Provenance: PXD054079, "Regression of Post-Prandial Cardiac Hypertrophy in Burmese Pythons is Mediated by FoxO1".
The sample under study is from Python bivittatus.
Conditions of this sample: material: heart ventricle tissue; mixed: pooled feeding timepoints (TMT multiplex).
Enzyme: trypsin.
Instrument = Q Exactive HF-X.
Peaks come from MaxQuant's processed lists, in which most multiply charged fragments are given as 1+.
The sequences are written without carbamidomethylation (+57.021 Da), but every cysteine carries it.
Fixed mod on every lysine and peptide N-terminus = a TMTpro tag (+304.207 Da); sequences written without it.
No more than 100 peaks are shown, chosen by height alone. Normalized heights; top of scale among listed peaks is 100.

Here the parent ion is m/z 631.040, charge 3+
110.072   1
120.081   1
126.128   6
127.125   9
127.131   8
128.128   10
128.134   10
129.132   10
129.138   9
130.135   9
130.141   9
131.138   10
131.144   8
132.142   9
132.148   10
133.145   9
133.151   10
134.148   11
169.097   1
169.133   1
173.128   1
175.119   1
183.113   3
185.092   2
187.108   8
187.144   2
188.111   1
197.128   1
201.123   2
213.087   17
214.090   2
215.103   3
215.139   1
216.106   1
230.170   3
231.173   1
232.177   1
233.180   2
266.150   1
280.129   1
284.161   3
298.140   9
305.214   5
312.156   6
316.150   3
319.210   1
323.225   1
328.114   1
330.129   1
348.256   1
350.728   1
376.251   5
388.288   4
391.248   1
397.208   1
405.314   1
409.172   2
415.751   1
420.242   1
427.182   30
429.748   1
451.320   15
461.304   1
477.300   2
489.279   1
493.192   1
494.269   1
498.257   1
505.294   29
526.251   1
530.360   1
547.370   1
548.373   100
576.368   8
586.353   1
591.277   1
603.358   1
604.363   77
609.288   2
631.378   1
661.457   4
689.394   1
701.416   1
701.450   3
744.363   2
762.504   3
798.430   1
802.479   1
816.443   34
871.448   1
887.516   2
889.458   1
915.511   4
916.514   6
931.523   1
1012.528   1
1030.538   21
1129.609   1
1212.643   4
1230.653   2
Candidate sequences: {"AEVPDVDVTLPK": 0.99}
Molecular formula: C73[13C]14H145N15[15N]4O26 | Calculated monoisotopic mass: 1890.0959 Da | Matched intensity: 92% | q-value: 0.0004 | Source protein: LOW QUALITY PROTEIN: neuroblast differentiation-associated protein AHNAK-like (LOC103063636, A0A9F5N5L0) | Taxon: Python bivittatus | Order not shown by the fragments: none
Peak labels:
reporter ion 126.13
reporter ion 127.13
reporter ion 127.13
reporter ion 128.13
reporter ion 128.13
reporter ion 129.13
reporter ion 129.14
reporter ion 130.14
reporter ion 130.14
reporter ion 131.14
reporter ion 131.14
reporter ion 132.14
reporter ion 132.15
reporter ion 133.15
reporter ion 133.15
reporter ion 134.15
VP-CO internal 169.13
VT-CO internal 173.13
VT-H2O internal 183.11
PD-CO internal 185.09
DV-CO internal 187.11
TL-CO internal 187.14
DV-CO internal 13C 188.11
VP internal 197.13
VT internal 201.12
PD internal 213.09
PD internal 13C 214.09
DV internal 215.10
TL internal 215.14
DV internal 13C 216.11
DVT-H2O internal 298.14
cleaved tag 305.21
VPD internal 312.16
DVT internal 316.15
DVD internal 330.13
a1 348.26
b1 376.25
PDVD internal 427.18
y1 451.32
a2 477.30
b2 505.29
PDVDV internal 526.25
y2-H2O 530.36
y2 548.37
a3 576.37
b3-H2O 586.35
b3 604.36
y3 661.46
b4 701.42
y4 762.50
b5-H2O 798.43
b5 816.44
a6 887.52
b6 915.51
b7-H2O 1012.53
b7 1030.54
b8 1129.61
b9-H2O 1212.64
b9 1230.65